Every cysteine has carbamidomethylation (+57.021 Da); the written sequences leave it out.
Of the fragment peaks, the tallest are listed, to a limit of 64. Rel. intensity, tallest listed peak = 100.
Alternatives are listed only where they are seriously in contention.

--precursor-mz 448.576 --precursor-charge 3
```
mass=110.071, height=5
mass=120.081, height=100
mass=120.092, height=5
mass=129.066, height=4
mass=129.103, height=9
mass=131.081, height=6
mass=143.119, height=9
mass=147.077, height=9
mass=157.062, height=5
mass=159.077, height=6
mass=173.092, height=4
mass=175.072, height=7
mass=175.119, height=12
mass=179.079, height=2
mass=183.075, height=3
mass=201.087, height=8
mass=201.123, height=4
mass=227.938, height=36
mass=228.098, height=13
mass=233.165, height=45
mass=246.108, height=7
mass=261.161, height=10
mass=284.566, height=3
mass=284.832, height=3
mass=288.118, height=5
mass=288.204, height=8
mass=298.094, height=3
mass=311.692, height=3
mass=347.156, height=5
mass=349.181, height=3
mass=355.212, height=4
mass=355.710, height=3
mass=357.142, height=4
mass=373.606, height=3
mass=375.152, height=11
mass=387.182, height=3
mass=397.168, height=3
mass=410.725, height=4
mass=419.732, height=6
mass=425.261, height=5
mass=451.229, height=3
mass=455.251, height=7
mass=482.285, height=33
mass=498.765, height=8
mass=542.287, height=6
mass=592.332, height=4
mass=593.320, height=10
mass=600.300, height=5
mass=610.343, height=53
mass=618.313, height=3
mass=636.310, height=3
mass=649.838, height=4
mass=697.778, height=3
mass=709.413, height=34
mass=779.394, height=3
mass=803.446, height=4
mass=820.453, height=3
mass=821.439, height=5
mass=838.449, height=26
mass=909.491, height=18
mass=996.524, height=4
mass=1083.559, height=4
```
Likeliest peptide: FLSSAEVQGHLR (very strong, 99%)
Monoisotopic mass: 1342.6993 Da
Explained intensity: 79%
Bonds covered: 10 of 11
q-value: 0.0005
From protein: Ketimine reductase mu-crystallin (Crym, G5BV92)
Location: 7-18
Taxon: Heterocephalus glaber
Precursor neutral mass: 1342.706 Da
Stretches of unproven order: F1-L2
What each peak is:
```
mass=110.071, height=5 imm H
mass=120.081, height=100 imm F
mass=120.092, height=5 ?
mass=129.066, height=4 ?
mass=129.103, height=9 ?
mass=131.081, height=6 internal-SA-CO
mass=143.119, height=9 ?
mass=147.077, height=9 internal-SS-CO
mass=157.062, height=5 internal-SS-H2O
mass=159.077, height=6 internal-SA
mass=173.092, height=4 internal-AE-CO
mass=175.072, height=7 internal-SS
mass=175.119, height=12 y1+
mass=179.079, height=2 ?
mass=183.075, height=3 internal-AE-H2O
mass=201.087, height=8 internal-AE
mass=201.123, height=4 internal-LS
mass=227.938, height=36 ?
mass=228.098, height=13 internal-SSA-H2O
mass=233.165, height=45 a2+
mass=246.108, height=7 internal-SSA
mass=261.161, height=10 b2+
mass=284.566, height=3 ?
mass=284.832, height=3 ?
mass=288.118, height=5 internal-SAE
mass=288.204, height=8 y2+
mass=298.094, height=3 ?
mass=311.692, height=3 ?
mass=347.156, height=5 ?
mass=349.181, height=3 ?
mass=355.212, height=4 y6++
mass=355.710, height=3 ?
mass=357.142, height=4 ?
mass=373.606, height=3 ?
mass=375.152, height=11 internal-SSAE
mass=387.182, height=3 ?
mass=397.168, height=3 ?
mass=410.725, height=4 y7-H2O++
mass=419.732, height=6 y7++
mass=425.261, height=5 y3+
mass=451.229, height=3 ?
mass=455.251, height=7 y8++
mass=482.285, height=33 y4+
mass=498.765, height=8 y9++
mass=542.287, height=6 y10++
mass=592.332, height=4 ?
mass=593.320, height=10 y5-NH3+
mass=600.300, height=5 ?
mass=610.343, height=53 y5+
mass=618.313, height=3 ?
mass=636.310, height=3 ?
mass=649.838, height=4 ?
mass=697.778, height=3 ?
mass=709.413, height=34 y6+
mass=779.394, height=3 ?
mass=803.446, height=4 ?
mass=820.453, height=3 y7-H2O+
mass=821.439, height=5 y7-NH3+
mass=838.449, height=26 y7+
mass=909.491, height=18 y8+
mass=996.524, height=4 y9+
mass=1083.559, height=4 y10+
```

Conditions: Organisms in this study: Mus musculus and Heterocephalus glaber. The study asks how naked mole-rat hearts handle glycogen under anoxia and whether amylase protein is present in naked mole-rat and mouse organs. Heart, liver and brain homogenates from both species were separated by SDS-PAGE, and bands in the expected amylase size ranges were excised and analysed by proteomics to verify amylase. Conditions of this sample: extract: in-gel tryptic digest. Protease used: trypsin. Measured on Orbitrap Exploris 480 (HCD).